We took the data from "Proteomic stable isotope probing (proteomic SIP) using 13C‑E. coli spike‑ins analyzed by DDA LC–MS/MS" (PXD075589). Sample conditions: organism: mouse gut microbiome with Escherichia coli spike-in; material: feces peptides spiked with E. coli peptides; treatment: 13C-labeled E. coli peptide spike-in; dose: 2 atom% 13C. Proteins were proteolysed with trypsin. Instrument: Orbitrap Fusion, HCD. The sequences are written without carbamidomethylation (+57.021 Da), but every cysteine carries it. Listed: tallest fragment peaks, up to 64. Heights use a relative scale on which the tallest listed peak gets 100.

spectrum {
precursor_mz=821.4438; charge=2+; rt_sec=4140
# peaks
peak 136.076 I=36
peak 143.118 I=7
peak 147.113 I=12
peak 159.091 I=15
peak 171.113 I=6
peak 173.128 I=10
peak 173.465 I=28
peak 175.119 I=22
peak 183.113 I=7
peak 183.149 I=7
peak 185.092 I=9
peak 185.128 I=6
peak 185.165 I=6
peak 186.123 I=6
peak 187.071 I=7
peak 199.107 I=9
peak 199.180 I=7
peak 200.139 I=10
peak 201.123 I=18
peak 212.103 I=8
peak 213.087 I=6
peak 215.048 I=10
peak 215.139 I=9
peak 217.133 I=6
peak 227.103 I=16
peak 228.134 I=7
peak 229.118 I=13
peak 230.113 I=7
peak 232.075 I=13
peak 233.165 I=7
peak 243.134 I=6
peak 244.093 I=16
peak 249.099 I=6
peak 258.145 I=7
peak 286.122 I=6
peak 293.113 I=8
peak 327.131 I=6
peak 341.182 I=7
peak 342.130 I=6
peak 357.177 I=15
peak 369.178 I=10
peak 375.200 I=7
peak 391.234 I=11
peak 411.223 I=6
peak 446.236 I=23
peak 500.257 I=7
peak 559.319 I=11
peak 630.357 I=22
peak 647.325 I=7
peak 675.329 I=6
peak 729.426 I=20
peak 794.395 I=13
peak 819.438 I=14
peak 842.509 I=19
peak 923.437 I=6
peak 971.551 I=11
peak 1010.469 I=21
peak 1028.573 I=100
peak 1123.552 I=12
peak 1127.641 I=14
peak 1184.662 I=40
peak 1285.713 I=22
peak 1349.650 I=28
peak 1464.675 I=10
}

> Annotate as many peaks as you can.
143.118: VA-CO internal; 171.113: VA internal; 175.119: y1; 185.128: AI internal; 187.071: GE internal; 201.123: a2; 212.103: QT-H2O internal; 215.139: EL-CO internal; 229.118: b2; 230.113: QT internal; 243.134: EL internal; 244.093: DQ internal; 258.145: TGV internal; 357.177: b3; 375.200: y3; 446.236: y4; 559.319: y5; 630.357: y6; 729.426: y7; 842.509: y8; 971.551: y9; 1028.573: y10; 1127.641: y11; 1184.662: y12; 1285.713: y13

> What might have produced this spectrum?
* LDQTGVGELVAIAAER 0.99

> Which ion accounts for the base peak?
Assignment for m/z 1028.573: y10, i.e. the last 10 residues (GELVAIAAER), charge 1+.

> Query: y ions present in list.
y1, y3, y4, y5, y6, y7, y8, y9, y10, y11, y12 and y13.